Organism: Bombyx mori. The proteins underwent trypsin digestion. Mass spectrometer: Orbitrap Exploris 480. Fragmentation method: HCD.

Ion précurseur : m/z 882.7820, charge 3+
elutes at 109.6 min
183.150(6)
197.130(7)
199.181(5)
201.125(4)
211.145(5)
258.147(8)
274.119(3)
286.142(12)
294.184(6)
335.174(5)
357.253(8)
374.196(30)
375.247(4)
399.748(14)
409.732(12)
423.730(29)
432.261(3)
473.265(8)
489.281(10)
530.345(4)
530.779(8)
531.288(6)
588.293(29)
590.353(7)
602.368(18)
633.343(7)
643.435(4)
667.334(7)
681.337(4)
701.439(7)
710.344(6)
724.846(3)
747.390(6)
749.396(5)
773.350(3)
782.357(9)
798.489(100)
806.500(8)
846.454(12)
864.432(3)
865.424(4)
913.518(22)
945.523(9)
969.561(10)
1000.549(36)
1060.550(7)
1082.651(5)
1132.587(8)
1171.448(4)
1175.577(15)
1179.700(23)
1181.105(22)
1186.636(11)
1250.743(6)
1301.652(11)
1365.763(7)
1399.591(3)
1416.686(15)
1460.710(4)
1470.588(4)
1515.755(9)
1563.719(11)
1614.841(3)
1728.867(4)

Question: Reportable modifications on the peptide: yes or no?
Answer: No, there is none to report.

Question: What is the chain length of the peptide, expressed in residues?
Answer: Its length is 24 residues.

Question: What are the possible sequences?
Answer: DGLPPVTTHNVVDDWSDPVLNSIR
ID confidence: 99%

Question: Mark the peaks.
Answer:
- int. LP-CO, 183.150
- int. PV, 197.130
- int. VT, 201.125
- int. LP, 211.145
- a3, 258.147
- int. WS, 274.119
- b3, 286.142
- int. PPV, 294.184
- y7^2+, 399.748
- y4, 489.281
- y5, 602.368
- int. PPVTTH, 633.343
- y6, 701.439
- y7, 798.489
- y8, 913.518
- y9, 1000.549
- y20^2+, 1132.587
- y21^2+, 1181.105
- y10, 1186.636
- y11, 1301.652
- y12, 1416.686
- b14, 1460.710
- y13, 1515.755
- y15, 1728.867

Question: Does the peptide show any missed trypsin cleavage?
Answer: Zero.

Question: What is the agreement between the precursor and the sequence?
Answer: The calculated m/z equals 882.7768; accordingly, the error equals +5.9 ppm.